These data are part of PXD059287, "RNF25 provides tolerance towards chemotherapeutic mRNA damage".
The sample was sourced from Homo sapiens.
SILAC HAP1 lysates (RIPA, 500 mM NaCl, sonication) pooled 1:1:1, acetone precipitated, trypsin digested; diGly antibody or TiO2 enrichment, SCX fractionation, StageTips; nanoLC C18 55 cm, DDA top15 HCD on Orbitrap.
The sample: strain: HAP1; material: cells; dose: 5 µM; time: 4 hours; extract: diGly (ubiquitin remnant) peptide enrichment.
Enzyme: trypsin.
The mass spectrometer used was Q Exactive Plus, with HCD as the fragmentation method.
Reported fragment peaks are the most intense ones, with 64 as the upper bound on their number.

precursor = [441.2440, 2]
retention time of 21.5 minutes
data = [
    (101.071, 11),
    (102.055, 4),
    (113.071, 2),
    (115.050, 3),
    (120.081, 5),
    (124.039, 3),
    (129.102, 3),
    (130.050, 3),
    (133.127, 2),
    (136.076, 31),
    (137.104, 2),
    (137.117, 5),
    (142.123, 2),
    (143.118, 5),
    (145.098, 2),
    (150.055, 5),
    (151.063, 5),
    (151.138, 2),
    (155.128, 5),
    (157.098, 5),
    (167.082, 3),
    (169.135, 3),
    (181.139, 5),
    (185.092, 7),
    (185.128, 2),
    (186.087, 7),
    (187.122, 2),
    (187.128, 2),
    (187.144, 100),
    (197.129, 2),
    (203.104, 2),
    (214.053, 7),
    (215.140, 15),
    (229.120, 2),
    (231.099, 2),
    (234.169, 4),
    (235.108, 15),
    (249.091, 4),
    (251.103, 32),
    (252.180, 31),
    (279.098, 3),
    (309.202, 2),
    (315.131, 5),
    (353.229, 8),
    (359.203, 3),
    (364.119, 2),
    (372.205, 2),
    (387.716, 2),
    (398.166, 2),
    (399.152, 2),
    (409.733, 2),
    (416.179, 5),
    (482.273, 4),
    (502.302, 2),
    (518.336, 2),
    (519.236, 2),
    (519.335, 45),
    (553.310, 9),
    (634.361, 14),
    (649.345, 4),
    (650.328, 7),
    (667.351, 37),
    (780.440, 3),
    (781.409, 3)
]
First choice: TLNAETPK(+8.01) (firm)
Cleavages seen: 7 of 7 | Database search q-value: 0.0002 | Protein's organism: Homo sapiens | Neutral mass: 880.473 Da
Interpreted peaks: y(1) +K(+8.01) = 155.128, y(2) +P = 252.180, y(3) +T = 353.229, y(4) +E = 482.273, y(5) +A = 553.310, y(6) +N = 667.351, y(7) +L = 780.440, b(2) +TL = 215.140, y(1)-18 = 137.117, y(2)-18 = 234.169, y(6)-18 = 649.345, y(6)-17 = 650.328, b(2)-18 = 197.129, a(2) = 187.144, int. NA = 186.087, int. ET-28 = 203.104, int. ET = 231.099, int. NAE = 315.131, int. NAET = 416.179, imm. E = 102.055